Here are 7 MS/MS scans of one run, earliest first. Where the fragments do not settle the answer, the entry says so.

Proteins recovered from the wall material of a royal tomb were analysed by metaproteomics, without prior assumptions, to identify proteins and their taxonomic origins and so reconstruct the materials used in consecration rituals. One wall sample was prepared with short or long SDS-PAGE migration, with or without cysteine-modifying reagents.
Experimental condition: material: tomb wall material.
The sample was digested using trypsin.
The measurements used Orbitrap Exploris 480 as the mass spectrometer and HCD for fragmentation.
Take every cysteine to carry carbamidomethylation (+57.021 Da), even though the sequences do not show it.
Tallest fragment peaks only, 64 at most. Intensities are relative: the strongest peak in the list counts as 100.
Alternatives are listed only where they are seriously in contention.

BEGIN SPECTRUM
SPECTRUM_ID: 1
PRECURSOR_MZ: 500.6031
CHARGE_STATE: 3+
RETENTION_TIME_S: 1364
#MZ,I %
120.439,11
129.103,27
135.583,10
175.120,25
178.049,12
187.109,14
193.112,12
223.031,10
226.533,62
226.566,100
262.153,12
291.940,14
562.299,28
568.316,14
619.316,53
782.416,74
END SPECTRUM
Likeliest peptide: unassigned

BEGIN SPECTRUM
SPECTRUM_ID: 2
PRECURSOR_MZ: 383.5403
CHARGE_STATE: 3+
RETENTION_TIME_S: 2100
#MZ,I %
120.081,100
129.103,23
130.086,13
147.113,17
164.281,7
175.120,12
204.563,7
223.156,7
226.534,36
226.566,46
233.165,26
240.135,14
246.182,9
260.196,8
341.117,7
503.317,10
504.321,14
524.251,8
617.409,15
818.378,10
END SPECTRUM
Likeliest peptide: unassigned

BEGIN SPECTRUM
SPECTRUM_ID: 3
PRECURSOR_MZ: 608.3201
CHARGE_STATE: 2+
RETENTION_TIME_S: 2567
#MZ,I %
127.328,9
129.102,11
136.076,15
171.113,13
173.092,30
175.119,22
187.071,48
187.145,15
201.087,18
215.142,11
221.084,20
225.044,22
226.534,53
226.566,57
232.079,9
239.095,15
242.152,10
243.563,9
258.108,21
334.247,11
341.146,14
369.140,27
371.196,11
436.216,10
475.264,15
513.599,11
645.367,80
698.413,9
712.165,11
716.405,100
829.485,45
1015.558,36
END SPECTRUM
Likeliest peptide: EAGEIAGLNVSR (firm, 99%)
Molecular formula: C50H86N16O19
Peak labels:
175.12  y1
475.26  y4
645.37  y6
716.41  y7
829.49  y8
1015.56  y10
201.09  b2
258.11  b3
369.14  b4-H2O
173.09  a2
171.11  int GL
187.07  int GE
242.15  int IAG

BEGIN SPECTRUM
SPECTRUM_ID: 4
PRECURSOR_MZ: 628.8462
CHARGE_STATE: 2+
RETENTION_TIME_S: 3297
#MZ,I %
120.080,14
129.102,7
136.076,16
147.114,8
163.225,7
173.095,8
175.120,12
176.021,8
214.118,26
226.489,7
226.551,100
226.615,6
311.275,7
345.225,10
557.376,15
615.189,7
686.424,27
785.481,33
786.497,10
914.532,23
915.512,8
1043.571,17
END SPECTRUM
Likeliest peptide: none found

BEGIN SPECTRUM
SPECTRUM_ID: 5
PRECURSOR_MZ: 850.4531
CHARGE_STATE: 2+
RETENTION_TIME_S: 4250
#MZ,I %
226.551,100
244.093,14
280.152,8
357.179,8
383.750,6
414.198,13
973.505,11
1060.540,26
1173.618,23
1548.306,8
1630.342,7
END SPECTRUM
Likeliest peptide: DQLGIISGAAQSEALAR (good, 90%)
Molecular formula: C71H122N22O26
Peak labels:
973.51  y10
1060.54  y11
1173.62  y12
244.09  b2
357.18  b3
414.20  b4

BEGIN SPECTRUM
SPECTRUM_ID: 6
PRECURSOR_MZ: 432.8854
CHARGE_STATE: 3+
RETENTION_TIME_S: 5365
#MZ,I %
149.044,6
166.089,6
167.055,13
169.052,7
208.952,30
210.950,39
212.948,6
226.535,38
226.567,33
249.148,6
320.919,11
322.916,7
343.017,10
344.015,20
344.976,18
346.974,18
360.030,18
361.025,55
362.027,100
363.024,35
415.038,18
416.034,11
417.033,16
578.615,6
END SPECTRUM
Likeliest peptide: unknown

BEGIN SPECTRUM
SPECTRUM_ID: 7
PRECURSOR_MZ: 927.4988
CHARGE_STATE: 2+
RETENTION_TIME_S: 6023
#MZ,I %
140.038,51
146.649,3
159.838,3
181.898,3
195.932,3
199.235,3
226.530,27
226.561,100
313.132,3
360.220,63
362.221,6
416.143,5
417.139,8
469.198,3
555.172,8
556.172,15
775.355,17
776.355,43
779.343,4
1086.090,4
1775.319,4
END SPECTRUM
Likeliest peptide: VCRM[Oxidation]RGIPIFTFVNK (tentative, 60%); something else (tentative, 40%)
Peak labels:
360.22  y3
776.36  b6